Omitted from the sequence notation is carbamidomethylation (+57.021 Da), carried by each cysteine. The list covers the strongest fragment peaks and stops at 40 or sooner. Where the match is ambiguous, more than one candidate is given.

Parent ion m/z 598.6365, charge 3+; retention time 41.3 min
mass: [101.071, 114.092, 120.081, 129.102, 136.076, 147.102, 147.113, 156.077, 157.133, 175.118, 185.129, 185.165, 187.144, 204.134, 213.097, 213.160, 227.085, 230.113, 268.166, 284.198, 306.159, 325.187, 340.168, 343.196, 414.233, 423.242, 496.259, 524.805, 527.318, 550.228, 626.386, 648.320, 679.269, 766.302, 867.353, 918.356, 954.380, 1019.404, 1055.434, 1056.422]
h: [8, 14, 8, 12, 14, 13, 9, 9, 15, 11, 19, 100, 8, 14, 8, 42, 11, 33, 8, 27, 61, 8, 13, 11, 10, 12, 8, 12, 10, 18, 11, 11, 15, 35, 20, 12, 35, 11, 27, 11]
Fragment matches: 185.165 = a2, 306.159 = y2, 213.160 = b2, 766.302 = y6, 954.380 = y8, 230.113 = int. TQ, 284.198 = b3, 1055.434 = y9, 867.353 = y7, 185.129 = int. IA, 550.228 = y4, 157.133 = int. IA-CO, 679.269 = y5, 626.386 = b6, 175.118 = y1, 343.196 = int. ITQ, 414.233 = int. AITQ, 101.071 = Imm-Q, 325.187 = int. ITQ-H2O
Rank 1: VIAITQLTSTSEEDMR
Reliability: 0.99
Other candidates: nothing close
Chemical formula: C74H128N20O29S; Error: -0.0 ppm; Intensity explained: 69%; Cleavages seen: 11 of 15; Precursor neutral mass: 1792.888 Da

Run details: The proteins had been digested by trypsin. Peptides were fragmented with HCD and the spectra were recorded on Q Exactive HF.